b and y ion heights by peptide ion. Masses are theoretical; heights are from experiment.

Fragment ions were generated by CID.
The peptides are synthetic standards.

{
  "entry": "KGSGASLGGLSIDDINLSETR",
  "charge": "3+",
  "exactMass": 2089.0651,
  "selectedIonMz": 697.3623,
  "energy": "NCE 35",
  "ions": [[201.111, 15, "b5++"], [276.167, 242, "y2"], [360.188, 15, "y6++"], [401.214, 61, "b5"], [405.209, 409, "y3"], [414.732, 45, "b10++"], [416.730, 30, "y7++"], [458.248, 121, "b11++"], [474.243, 106, "y8++"], [488.246, 30, "b6"], [492.241, 893, "y4"], [514.790, 136, "b12++"], [531.757, 45, "y9++"], [572.304, 363, "b13++"], [588.299, 136, "y10++"], [601.330, 91, "b7"], [605.325, 272, "y5"], [629.817, 257, "b14++"], [631.815, 136, "y11++"], [658.352, 61, "b8"], [686.359, 893, "b15++"], [688.357, 30, "y12++"], [715.373, 76, "b9"], [716.868, 45, "y13++"], [719.368, 772, "y6"], [743.381, 363, "b16++"], [745.378, 30, "y14++"], [799.923, 999, "b17++"], [828.457, 257, "b10"], [832.452, 136, "y7"], [843.439, 530, "b18++"], [880.955, 15, "y17++"], [907.960, 439, "b19++"], [909.466, 166, "y18++"], [915.489, 212, "b11"], [947.479, 182, "y8"], [952.982, 45, "y19++"], [958.484, 151, "b20++"], [1028.573, 91, "b12"], [1062.506, 515, "y9"], [1143.600, 30, "b13"], [1175.590, 61, "y10"], [1258.627, 61, "b14"], [1262.622, 45, "y11"], [1371.711, 30, "b15"]]
}

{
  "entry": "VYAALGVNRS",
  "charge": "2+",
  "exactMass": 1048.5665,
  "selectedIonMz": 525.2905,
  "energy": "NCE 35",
  "ions": [[262.151, 40, "y2"], [263.139, 190, "b2"], [334.176, 180, "b3"], [376.194, 250, "y3"], [394.225, 30, "y8++"], [405.213, 230, "b4"], [472.769, 899, "b9++"], [475.262, 220, "y4"], [518.297, 20, "b5"], [532.284, 999, "y5"], [575.319, 150, "b6"], [645.368, 340, "y6"], [674.387, 200, "b7"], [716.405, 200, "y7"], [787.442, 519, "y8"], [788.430, 230, "b8"], [944.531, 80, "b9"], [950.505, 20, "y9"]]
}

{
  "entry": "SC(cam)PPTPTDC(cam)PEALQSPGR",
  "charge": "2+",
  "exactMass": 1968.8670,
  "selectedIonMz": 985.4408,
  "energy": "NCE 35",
  "ions": [[416.225, 20, "y4"], [543.223, 20, "b5"], [544.284, 10, "y5"], [657.368, 20, "y6"], [728.405, 20, "y7"], [813.383, 10, "y15++"], [856.351, 30, "b8"], [857.448, 10, "y8"], [861.909, 999, "y16++"], [941.925, 20, "y17++"], [954.500, 60, "y9"], [1016.381, 10, "b9"], [1114.531, 50, "y10"], [1426.598, 10, "b13"], [1427.658, 100, "y13"], [1625.759, 10, "y15"], [1641.688, 10, "b15"]]
}

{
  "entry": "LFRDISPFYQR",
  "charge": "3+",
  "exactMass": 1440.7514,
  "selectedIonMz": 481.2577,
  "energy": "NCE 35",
  "ions": [[233.624, 20, "y3++"], [303.178, 30, "y2"], [355.685, 999, "y5++"], [366.706, 100, "b6++"], [399.201, 60, "y6++"], [415.232, 100, "b7++"], [466.241, 170, "y3"], [488.766, 30, "b8++"], [532.288, 20, "b4"], [570.298, 30, "b9++"], [591.307, 40, "y9++"], [613.309, 80, "y4"], [645.372, 40, "b5"], [664.841, 20, "y10++"], [710.362, 210, "y5"], [732.404, 360, "b6"], [797.394, 10, "y6"]]
}